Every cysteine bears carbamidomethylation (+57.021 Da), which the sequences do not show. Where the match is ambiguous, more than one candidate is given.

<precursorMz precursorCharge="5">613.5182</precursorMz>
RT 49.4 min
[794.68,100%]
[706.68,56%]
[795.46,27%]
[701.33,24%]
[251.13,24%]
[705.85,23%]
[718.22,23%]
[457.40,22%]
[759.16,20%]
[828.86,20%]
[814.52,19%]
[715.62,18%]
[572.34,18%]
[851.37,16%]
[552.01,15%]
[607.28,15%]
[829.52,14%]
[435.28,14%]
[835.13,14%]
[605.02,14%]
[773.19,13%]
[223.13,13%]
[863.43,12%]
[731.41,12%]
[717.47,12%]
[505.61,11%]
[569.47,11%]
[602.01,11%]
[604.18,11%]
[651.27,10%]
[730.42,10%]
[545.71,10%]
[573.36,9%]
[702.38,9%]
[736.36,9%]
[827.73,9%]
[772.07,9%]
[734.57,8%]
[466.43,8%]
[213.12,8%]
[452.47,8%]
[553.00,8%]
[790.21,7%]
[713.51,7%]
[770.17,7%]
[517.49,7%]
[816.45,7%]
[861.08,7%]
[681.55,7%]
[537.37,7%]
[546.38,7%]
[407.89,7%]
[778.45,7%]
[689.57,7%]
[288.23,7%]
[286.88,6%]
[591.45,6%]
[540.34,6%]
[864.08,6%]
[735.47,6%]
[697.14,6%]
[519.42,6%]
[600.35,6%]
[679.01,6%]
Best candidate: KLVGVQWHPEVHHSESGQDVLEHFLR 90%
Modifications: none
Elemental formula: C138H207N41O39
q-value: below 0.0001
Protein: GMP synthase [glutamine-hydrolyzing] (guaA, U1GDI8)
Protein's organism: Cutibacterium granulosum
Measured neutral mass: 3062.555 Da
Residues the ladder does not order: K1-H12, S14-D19, L25-R26
Ion assignments:
- 701.33: y5
- 705.85: b12²⁺
- 457.40: y7²⁺
- 759.16: y13²⁺
- 814.52: y6
- 572.34: y4
- 607.28: y10²⁺ or b6-H2O
- 435.28: y3
- 702.38: y5 13C
- 827.73: y14²⁺
- 407.89: y6²⁺
- 288.23: y2
- 286.88: y4²⁺

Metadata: Sample organism: Cutibacterium granulosum DSM 20700. Proteolysis: trypsin. Acquisition details: instrument Orbitrap Fusion Lumos, fragmentation CID. Low-resolution MS/MS; allow 0.5 m/z on fragment masses.